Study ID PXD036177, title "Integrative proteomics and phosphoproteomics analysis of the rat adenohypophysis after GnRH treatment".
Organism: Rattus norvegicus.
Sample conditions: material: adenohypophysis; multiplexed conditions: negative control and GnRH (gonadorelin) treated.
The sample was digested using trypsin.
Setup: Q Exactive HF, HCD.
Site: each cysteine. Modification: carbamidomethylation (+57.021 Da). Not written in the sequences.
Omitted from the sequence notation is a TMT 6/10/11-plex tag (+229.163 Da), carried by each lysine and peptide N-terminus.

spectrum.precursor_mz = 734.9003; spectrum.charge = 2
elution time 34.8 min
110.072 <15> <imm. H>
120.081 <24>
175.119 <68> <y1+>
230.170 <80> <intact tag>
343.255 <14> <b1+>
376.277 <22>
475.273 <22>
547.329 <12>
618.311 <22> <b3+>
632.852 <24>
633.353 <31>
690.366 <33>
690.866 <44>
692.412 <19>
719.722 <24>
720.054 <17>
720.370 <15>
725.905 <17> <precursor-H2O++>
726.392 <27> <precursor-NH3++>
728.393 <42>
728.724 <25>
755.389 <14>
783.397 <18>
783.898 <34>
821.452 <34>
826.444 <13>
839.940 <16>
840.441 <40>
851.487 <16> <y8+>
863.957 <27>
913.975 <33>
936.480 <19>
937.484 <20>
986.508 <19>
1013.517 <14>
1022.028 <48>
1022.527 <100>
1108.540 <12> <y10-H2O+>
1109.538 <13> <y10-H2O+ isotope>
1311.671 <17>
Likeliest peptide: LCDVLAQAGHR, 90%
Mods: only the fixed ones; Calculated mass: 1467.7819 Da; Precursor error: +2.8 ppm; Explained intensity: 26%; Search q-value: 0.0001; Source protein: Sulfite oxidase, mitochondrial (Suox, Q07116); Protein's organism: Rattus norvegicus; Observed mass: 1467.786 Da; Order not shown by the fragments: C2-D3, V4-H10
Probably co-isolated: GSTPYKGDDEGIFISR, charge 3, m/z 734.06; its peaks: b3+ 475.273, y6+ 692.412, y7+ 821.452, y8+ 936.480